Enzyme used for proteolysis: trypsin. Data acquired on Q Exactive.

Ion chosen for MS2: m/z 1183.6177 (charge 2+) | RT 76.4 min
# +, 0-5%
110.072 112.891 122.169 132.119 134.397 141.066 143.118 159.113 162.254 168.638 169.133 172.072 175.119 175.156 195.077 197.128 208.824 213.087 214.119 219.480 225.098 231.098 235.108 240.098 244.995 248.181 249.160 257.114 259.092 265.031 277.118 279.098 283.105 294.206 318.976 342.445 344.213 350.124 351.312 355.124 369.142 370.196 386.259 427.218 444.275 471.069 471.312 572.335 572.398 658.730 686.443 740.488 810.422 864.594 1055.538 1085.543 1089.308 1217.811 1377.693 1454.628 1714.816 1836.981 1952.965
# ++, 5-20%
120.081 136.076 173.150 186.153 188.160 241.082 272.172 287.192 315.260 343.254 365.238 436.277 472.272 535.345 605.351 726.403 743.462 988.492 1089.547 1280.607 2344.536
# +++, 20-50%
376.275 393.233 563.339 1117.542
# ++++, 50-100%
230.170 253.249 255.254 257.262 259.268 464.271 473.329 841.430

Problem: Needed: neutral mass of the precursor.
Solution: Taking the proton mass 1.00728 off the m/z and then multiplying by 2 gives 2365.221 Da.

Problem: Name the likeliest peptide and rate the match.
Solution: [+229.1629]-YAVYDFEYLTEGNVPK[+229.1629] - confident

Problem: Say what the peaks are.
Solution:
376.275,y1
473.329,y2
572.398,y3
686.443,y4
743.462,y5
393.233,b1
464.271,b2
563.339,b3
726.403,b4
841.430,b5
988.492,b6
1117.542,b7
1280.607,b8
365.238,a1
436.277,a2
535.345,a3
1089.547,a7
169.133,VP-28 internal
172.072,GN internal
197.128,VP internal
213.087,TE-18 internal
214.119,NV internal
231.098,TE internal
277.118,FE internal
279.098,YD internal
120.081,immonium F
136.076,immonium Y
230.170,cleaved tag

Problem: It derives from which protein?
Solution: Actin-depolymerizing factor 2 (KIW84_014675, A0A9D5BNR1, Pisum sativum), residues 74 to 89.

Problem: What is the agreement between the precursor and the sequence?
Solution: Theoretical m/z 1183.6197; mass error -1.7 ppm.

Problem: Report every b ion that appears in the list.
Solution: b1, b2, b3, b4, b5, b6, b7 and b8.